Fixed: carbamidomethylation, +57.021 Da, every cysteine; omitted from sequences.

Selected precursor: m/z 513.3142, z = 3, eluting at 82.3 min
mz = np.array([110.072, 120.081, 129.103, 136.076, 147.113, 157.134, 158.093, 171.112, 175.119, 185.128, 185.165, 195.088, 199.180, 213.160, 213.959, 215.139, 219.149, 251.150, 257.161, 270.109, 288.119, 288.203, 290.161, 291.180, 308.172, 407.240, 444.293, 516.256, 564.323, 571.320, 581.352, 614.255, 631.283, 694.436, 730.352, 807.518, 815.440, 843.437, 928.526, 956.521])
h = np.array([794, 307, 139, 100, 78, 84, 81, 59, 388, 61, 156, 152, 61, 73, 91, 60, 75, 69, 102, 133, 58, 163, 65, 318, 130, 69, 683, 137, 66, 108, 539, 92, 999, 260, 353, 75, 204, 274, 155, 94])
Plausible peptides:
- IVAILLDTKGPEIR (prob. 0.90)
Error: -2.1 ppm | Matched intensity: 12% | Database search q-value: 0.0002 | Measured neutral mass: 1536.921 Da | Order not fixed by the main ion series: I1-V2, A3-K9, G10-E12
Assigned peaks: 175.119 (y1); 288.203 (y2); 571.320 (y5); 213.160 (b2); 158.093 (y1-NH3); 185.165 (a2)

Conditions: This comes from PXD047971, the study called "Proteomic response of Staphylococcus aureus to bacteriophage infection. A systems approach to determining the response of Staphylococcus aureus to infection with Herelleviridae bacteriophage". The sample was obtained from Staphylococcus aureus. Conditions of this sample: strain: SA191REV (sequence type 239); material: cells; medium: LB. Proteolytic enzyme: trypsin. Tandem mass spectra were obtained on Q Exactive HF.